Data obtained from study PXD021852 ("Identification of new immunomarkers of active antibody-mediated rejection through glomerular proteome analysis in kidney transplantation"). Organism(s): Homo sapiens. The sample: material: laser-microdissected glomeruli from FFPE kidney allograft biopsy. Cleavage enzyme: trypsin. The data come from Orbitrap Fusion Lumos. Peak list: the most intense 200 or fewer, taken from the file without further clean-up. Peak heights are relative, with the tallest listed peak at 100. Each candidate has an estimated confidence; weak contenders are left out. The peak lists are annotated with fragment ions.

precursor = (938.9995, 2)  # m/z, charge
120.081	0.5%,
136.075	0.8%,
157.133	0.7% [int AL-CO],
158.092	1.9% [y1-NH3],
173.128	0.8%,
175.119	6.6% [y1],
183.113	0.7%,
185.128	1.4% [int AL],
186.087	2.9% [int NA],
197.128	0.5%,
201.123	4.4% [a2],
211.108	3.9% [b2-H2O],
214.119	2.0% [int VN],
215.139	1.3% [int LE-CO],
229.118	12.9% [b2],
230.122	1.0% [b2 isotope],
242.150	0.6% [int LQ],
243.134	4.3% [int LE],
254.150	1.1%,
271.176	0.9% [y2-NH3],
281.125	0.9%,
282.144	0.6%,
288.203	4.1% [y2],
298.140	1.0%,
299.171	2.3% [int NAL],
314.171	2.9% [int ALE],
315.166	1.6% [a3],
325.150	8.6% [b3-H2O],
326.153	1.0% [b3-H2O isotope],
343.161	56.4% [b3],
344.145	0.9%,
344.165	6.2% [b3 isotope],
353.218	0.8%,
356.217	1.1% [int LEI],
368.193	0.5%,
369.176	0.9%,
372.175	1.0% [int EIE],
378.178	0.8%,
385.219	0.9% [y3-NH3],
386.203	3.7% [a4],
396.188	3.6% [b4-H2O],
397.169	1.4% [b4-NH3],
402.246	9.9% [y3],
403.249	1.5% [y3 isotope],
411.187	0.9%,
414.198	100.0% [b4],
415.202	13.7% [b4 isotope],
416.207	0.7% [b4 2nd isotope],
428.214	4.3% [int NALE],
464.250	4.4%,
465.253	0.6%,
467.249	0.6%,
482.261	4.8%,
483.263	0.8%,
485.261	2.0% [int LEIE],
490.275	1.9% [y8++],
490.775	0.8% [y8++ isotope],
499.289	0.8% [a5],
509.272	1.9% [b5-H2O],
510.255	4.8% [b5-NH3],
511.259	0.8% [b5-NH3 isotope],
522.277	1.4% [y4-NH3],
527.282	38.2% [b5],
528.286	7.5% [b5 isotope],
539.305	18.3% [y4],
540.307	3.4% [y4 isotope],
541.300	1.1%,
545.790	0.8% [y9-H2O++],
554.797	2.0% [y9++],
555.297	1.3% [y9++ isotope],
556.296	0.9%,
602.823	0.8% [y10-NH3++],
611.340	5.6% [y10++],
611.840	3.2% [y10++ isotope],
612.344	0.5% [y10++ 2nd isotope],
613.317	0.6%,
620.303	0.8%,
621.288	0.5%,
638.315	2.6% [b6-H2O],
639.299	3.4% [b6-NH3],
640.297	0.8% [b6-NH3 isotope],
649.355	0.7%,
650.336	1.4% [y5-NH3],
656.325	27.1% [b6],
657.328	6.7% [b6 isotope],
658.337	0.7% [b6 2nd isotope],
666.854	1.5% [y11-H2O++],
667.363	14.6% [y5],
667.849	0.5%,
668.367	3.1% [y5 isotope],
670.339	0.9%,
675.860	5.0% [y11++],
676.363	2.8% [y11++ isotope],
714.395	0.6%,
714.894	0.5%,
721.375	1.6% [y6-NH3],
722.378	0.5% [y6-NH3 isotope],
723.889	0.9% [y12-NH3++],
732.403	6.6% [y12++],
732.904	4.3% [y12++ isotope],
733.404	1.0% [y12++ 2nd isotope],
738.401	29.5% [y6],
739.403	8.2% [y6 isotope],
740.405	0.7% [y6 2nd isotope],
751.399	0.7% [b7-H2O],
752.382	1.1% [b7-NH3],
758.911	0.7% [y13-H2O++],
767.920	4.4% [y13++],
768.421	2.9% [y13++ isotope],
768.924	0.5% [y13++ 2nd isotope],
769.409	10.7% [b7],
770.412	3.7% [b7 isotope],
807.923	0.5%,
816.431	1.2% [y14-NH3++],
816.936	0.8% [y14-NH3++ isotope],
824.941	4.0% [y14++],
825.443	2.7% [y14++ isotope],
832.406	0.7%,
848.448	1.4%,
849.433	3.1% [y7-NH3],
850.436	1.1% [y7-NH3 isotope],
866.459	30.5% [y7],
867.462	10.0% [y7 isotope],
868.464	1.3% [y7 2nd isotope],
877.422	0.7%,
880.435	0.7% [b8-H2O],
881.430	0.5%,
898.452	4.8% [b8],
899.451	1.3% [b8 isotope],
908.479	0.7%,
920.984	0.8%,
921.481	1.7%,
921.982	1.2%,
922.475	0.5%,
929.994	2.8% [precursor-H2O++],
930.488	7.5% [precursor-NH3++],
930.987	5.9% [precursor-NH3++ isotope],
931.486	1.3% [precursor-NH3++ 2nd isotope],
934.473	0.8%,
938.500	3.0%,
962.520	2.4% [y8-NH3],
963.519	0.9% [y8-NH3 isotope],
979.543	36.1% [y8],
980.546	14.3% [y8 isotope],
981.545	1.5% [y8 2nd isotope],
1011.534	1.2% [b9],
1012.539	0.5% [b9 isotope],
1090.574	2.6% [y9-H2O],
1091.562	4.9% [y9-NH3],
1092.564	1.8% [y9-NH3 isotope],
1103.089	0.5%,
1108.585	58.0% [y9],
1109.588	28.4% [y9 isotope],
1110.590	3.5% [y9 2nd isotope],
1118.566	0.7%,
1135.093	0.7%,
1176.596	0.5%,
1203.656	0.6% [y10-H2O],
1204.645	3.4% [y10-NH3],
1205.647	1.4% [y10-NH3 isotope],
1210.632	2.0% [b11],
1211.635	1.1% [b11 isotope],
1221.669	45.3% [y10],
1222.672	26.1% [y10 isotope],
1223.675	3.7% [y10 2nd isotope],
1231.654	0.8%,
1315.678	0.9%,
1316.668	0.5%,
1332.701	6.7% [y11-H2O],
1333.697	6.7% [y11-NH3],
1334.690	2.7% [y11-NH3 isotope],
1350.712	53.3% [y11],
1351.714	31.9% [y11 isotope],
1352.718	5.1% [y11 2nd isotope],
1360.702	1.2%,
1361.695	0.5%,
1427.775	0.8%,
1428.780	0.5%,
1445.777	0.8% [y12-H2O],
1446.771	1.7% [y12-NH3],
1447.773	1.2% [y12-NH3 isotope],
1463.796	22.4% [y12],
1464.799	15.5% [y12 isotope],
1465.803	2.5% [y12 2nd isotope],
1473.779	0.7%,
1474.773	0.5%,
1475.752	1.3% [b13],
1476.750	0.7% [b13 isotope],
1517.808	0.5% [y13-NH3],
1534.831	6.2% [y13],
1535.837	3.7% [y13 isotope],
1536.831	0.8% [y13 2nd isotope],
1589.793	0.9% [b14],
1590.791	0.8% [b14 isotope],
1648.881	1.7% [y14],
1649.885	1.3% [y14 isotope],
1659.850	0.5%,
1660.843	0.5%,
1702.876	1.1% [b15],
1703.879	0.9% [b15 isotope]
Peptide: T(fo)VNALEIELQAQHNLR
Probability correct: 50%
Not ruled out: (fo)-TVNALEIELQAQHNLR - 40%
The peaks do not settle the modification site.
Observed mass: 1875.984 Da